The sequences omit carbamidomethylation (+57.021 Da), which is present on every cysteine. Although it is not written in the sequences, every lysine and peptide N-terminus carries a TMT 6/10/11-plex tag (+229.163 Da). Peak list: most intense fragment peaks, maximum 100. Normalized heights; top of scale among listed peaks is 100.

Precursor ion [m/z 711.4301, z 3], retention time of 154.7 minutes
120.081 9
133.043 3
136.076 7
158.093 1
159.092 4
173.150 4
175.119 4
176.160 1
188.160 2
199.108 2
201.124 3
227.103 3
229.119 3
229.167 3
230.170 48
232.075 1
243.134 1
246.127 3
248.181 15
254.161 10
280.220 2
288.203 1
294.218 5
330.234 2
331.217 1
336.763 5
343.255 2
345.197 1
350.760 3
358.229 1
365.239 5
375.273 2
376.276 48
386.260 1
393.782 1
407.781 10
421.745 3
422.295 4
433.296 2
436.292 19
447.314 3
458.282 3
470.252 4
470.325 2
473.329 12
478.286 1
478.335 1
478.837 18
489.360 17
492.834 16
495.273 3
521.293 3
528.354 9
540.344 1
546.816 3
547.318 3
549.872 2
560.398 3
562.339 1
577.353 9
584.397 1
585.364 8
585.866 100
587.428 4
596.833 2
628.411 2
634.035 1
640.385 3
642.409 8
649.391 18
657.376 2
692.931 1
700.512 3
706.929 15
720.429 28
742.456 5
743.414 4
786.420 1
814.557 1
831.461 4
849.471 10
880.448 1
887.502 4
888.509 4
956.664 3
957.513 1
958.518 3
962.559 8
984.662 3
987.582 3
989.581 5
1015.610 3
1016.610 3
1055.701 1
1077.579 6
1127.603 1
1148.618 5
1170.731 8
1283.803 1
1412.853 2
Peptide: KLNGLADLEACIK
How sure: 99%
Calculated mass: 2131.2643 Da
Mass error: +1.9 ppm
Explained intensity: 66%
Species: Homo sapiens
Measured neutral mass: 2131.268 Da
Explained peaks: Imm-C(cam) at 133.043, internal DL-CO at 201.124, internal DL at 229.119, cleaved tag at 230.170, internal AC at 232.075, internal LE at 243.134, b1^2 at 294.218, b2^2 at 350.760, y1 at 376.276, b3^2 at 407.781, b4^2 at 436.292, y2 at 489.360, b5^2 at 492.834, b6^2 at 528.354, b7-NH3^2 at 577.353, b7^2 at 585.866, b1 at 587.428, b8^2 at 642.409, y3 at 649.391, b2 at 700.512, b9^2 at 706.929, y4 at 720.429, b10^2 at 742.456, b3 at 814.557, y5-H2O at 831.461, y5 at 849.471, a5 at 956.664, y6 at 962.559, b5 at 984.662, b6 at 1055.701, y7 at 1077.579, y8 at 1148.618, b7 at 1170.731, b8 at 1283.803, b9 at 1412.853

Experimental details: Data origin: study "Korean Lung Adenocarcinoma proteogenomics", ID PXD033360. The sample was sourced from Homo sapiens. Recorded for this sample: material: lung tissue; clinical group: never-smoker lung adenocarcinoma without EGFR or ALK alteration; extract: tryptic peptides, high-pH reversed-phase fraction, global proteome; fraction: 16. The protein sample was treated with trypsin for digestion. Tandem mass spectra were obtained on Q Exactive by means of HCD fragmentation.